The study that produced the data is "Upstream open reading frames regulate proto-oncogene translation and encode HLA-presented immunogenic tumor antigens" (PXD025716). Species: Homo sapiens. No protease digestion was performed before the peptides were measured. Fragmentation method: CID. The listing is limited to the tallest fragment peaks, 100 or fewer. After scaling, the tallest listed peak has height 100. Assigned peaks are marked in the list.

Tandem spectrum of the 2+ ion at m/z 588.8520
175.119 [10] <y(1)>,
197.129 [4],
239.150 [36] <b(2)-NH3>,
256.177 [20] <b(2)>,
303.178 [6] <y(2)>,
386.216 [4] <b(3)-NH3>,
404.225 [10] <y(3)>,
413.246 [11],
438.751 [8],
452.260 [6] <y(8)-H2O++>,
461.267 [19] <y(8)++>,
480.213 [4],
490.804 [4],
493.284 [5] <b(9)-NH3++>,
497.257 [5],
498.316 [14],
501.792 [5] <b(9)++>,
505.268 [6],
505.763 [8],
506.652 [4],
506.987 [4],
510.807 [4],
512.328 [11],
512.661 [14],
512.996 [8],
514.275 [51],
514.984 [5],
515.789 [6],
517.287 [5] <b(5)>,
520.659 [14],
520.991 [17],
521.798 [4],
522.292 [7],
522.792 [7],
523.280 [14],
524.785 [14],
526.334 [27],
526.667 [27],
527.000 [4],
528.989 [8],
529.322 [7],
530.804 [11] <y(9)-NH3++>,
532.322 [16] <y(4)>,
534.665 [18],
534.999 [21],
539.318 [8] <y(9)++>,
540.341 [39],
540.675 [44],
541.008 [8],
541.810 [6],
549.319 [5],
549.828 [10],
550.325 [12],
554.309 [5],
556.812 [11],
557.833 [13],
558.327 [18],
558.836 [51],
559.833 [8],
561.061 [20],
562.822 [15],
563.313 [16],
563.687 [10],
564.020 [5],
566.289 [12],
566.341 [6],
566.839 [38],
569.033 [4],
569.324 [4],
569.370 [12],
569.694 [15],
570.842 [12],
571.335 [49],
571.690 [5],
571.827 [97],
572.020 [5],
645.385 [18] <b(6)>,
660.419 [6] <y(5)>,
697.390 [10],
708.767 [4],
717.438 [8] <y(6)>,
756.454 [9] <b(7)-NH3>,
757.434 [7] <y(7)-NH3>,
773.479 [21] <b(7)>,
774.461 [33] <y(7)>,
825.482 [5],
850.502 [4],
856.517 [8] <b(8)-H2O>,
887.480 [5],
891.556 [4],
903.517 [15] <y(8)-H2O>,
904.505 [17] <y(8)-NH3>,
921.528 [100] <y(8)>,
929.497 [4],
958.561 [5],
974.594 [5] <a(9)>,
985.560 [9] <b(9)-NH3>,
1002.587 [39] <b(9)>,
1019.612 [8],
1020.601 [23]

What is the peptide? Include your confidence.
VRFGGKKTQR (prob. 99%)

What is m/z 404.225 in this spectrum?
m/z 404.225 is identified as y(3), representing the last 3 residues (TQR), charge 1+.

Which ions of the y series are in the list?
y1, y2, y3, y4, y5, y6, y7, y8 and y9.

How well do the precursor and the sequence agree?
Against the calculated m/z of 588.8516, the error is +0.6 ppm.